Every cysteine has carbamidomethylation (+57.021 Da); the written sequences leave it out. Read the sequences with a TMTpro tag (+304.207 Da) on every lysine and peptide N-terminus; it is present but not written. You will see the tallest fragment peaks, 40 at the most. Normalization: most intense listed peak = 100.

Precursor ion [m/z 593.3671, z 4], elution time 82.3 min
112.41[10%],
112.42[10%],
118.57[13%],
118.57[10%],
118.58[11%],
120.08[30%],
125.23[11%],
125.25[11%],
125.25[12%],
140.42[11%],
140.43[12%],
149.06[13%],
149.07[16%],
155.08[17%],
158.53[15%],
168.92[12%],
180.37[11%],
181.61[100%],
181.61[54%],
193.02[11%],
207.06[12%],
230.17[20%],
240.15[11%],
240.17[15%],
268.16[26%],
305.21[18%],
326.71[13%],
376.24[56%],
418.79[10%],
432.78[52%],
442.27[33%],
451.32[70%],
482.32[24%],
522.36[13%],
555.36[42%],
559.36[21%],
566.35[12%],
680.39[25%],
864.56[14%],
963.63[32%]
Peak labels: y1 at 451.32 | b4++ at 376.24 | b5++ at 432.78 | b2 at 555.36 | b1 at 442.27 | b6 at 963.63 | imm(F) at 120.08 | int PGI at 268.16 | y3 at 680.39 | b6++ at 482.32 | b8++ at 559.36 | intact tag at 305.21 | int PG at 155.08 | b5 at 864.56 | b3++ at 326.71 | y2 at 566.35
Candidate peptides:
#1 HIPVLVPGIIFSLNDK (firm)
PTMs: only the fixed ones
Calculated mass: 2369.4332 Da
Mass error: +2.6 ppm
Order not shown by the fragments: P7-G8, I9-L13

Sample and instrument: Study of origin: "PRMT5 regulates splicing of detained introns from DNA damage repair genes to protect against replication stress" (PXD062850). Sample source (organism): Homo sapiens. Digestion was done with trypsin. Fragmentation: HCD; instrument: Orbitrap Eclipse.